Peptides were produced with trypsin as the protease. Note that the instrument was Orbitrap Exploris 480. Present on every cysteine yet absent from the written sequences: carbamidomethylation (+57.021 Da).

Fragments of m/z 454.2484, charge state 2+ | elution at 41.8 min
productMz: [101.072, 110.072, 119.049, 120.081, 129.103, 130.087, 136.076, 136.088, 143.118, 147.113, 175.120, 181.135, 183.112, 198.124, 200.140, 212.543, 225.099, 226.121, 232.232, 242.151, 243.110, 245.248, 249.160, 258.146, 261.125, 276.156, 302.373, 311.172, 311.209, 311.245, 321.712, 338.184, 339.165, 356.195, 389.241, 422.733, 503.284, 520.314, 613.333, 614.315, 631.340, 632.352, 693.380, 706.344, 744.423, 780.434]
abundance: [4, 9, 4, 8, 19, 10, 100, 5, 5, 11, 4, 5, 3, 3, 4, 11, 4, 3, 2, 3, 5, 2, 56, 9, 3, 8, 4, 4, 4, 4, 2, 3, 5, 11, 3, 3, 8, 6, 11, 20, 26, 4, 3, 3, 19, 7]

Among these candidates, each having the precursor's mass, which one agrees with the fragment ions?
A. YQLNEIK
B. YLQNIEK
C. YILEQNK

Option B.

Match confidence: near certain
Explained peaks:
ion	m/z
immonium Q	101.072
y(1)-H2O	129.103
y(1)-NH3	130.087
immonium Y	136.076
y(1)	147.113
internal LQ	242.151
internal QN	243.110
a(2)	249.160
y(2)-H2O	258.146
y(2)	276.156
internal LQN	356.195
y(3)	389.241
y(4)	503.284
y(5)-H2O	613.333
y(5)-NH3	614.315
y(5)	631.340
b(5)	632.352
y(6)	744.423